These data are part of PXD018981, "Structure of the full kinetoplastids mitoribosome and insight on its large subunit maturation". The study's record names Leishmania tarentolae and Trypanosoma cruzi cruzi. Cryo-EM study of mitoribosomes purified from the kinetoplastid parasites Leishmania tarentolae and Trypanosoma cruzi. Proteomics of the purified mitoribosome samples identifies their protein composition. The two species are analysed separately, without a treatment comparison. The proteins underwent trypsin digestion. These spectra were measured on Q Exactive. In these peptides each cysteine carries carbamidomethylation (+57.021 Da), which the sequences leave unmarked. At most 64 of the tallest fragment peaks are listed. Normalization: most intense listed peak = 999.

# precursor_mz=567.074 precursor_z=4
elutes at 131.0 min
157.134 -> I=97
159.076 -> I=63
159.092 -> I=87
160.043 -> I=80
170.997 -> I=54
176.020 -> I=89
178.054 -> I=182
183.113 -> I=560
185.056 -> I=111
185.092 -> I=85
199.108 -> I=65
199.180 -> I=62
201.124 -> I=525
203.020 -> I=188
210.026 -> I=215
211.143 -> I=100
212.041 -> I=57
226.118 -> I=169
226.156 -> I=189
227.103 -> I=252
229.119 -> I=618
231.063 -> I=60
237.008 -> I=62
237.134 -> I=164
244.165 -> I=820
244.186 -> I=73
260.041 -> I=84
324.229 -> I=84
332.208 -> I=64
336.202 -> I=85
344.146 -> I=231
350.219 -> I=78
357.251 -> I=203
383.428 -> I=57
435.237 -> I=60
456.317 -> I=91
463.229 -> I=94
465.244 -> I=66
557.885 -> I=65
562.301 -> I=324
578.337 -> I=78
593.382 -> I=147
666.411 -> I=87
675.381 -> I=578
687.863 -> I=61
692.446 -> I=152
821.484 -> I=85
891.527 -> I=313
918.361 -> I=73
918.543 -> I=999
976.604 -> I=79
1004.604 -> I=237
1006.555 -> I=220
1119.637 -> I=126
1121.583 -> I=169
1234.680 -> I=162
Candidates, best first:
- LDDPQWRPLLLPEVHVLPK (prob. 0.99)
Modifications: none
Elemental formula: C107H169N27O27
Explained intensity: 65%
Cleavages seen: 11 of 18
Precursor neutral mass: 2264.267 Da
Fragment matches:
- 159.092: Imm-W
- 199.108: internal PE-CO
- 201.124: a2
- 211.143: internal PL
- 226.118: internal PQ
- 226.156: y2-H2O
- 227.103: internal PE
- 229.119: b2
- 231.063: internal DD
- 237.134: internal VH
- 244.165: y2
- 324.229: internal PLL
- 336.202: internal VHV
- 344.146: b3
- 350.219: internal HVL
- 357.251: y3
- 456.317: y4
- 463.229: internal PEVH
- 465.244: internal EVHV
- 562.301: internal PEVHV
- 593.382: y5
- 675.381: internal PEVHVL
- 692.446: y6
- 821.484: y7
- 918.543: y8
- 1121.583: b9
- 1234.680: b10